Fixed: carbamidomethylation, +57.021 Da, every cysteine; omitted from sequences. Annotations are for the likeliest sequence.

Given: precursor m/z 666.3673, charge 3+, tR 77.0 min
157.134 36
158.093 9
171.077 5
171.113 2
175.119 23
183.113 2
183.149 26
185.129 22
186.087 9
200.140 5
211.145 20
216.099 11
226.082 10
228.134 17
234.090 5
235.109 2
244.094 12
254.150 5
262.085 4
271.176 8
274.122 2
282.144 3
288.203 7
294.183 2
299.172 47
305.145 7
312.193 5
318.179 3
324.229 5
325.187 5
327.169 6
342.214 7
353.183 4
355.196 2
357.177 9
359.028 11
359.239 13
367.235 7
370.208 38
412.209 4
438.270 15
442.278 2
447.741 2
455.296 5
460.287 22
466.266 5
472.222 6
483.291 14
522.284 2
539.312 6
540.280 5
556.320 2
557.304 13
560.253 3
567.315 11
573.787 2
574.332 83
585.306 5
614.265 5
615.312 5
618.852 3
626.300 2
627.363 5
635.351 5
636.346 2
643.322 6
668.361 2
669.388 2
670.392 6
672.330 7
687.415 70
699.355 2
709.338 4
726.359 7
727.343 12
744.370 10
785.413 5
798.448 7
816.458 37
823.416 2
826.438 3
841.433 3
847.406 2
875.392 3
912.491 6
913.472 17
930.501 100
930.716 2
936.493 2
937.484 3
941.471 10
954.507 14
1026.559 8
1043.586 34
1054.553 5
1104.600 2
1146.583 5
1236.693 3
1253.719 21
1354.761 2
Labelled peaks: 175.12 y1 +R; 288.20 y2 +L; 359.24 y3 +A; 460.29 y4 +T; 574.33 y5 +N; 687.42 y6 +L; 816.46 y7 +E; 930.50 y8 +N; 1043.59 y9 +I; 1253.72 y11 +PL; 627.36 y11++; 1354.76 y12 +T; 185.13 b2 +AL; 299.17 b3 +N; 370.21 b4 +A; 483.29 b5 +L; 643.32 b6 +C; 744.37 b7 +T; 954.51 b9 +PL; 158.09 y1-NH3; 342.21 y3-NH3; 442.28 y4-H2O; 556.32 y5-H2O; 557.30 y5-NH3; 670.39 y6-NH3; 798.45 y7-H2O; 912.49 y8-H2O; 913.47 y8-NH3; 1026.56 y9-NH3; 1236.69 y11-NH3; 618.85 y11-NH3++; 282.14 b3-NH3; 353.18 b4-NH3; 466.27 b5-NH3; 626.30 b6-NH3; 726.36 b7-H2O; 727.34 b7-NH3; 823.42 b8-H2O; 936.49 b9-H2O; 937.48 b9-NH3; 157.13 a2; 271.18 a3; 455.30 a5; 183.15 int. PL-CO; 186.09 int. NA; 200.14 int. LN-CO; 211.15 int. PL; 216.10 int. NT; 226.08 int. NE-H2O; 228.13 int. LN; 234.09 int. CT-CO; 244.09 int. NE; 262.09 int. CT; 274.12 int. LC; 294.18 int. TPL-H2O; 312.19 int. TPL; 324.23 int. PLI; 357.18 int. INE; 438.27 int. PLIN; 472.22 int. LCTP; 567.32 int. PLINE
Putative peptide: ALNALCTPLINELNTALR
Assignment confidence: high
PTMs: only the fixed ones
Chemical formula: C86H149N25O27S
Explained intensity: 85%
Bond coverage: 15 of 17

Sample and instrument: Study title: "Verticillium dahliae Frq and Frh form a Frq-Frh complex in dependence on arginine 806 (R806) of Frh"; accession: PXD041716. The origin of the sample is Verticillium dahliae JR2. Digestion protease: trypsin. Data were collected with HCD fragmentation on Q Exactive HF.